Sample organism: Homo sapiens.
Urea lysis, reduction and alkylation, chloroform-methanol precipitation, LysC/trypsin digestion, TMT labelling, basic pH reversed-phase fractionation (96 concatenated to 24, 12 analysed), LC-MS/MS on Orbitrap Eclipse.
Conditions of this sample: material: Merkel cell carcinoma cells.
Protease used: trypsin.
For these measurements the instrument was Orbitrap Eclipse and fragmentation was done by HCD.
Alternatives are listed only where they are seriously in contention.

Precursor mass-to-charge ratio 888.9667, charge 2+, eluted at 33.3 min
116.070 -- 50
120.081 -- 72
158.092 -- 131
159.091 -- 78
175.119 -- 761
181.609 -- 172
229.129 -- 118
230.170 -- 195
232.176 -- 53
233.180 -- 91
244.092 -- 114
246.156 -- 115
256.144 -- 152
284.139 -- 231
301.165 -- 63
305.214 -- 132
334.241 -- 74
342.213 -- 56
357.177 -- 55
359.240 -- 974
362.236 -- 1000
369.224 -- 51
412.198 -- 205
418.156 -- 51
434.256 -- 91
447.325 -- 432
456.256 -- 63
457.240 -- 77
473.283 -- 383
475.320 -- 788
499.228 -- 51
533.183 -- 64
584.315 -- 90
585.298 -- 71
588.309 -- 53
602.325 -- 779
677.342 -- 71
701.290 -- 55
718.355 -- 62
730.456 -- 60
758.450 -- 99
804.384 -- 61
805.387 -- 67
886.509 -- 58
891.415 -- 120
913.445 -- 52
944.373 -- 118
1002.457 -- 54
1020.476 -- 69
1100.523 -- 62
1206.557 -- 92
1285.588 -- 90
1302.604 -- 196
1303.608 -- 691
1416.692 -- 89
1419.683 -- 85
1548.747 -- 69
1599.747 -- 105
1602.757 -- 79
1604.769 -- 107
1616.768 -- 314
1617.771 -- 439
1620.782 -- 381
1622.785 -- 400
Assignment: [TMTpro]-GLPWQSSDQDIAR
Reliability: 0.99
Modified residues: a TMTpro tag on the N-terminus | Calculated mass: 1775.9127 Da | Error: +3.5 ppm | Share of listed intensity explained: 61% | Cleavages seen: 9 of 12 | Source protein: Epithelial splicing regulatory protein 1 (ESRP1, Q6NXG1) | Location: 231-243 | Taxon: Homo sapiens | Measured neutral mass: 1775.919 Da | Residues the ladder does not order: P3-W4, S7-D8, Q9-D10
Peak identities:
- y1-NH3+, 158.092
- Imm-W, 159.091
- y1+, 175.119
- y2-NH3+, 229.129
- int(DQ), 244.092
- y2+, 246.156
- int(PW-CO), 256.144
- int(PW), 284.139
- whole tag, 305.214
- a1+, 334.241
- y3-NH3+, 342.213
- int(QDI), 357.177
- y3+, 359.240
- b1+, 362.236
- int(PWQ), 412.198
- int(QSSD), 418.156
- a2+, 447.325
- y4-H2O+, 456.256
- y4-NH3+, 457.240
- b2+, 475.320
- int(PWQS), 499.228
- y5-H2O+, 584.315
- y5-NH3+, 585.298
- y5+, 602.325
- int(PWQSSD), 701.290
- a4+, 730.456
- b4+, 758.450
- y7+, 804.384
- b5+, 886.509
- y8+, 891.415
- y9-NH3+, 1002.457
- y11-NH3+, 1285.588
- y11+, 1302.604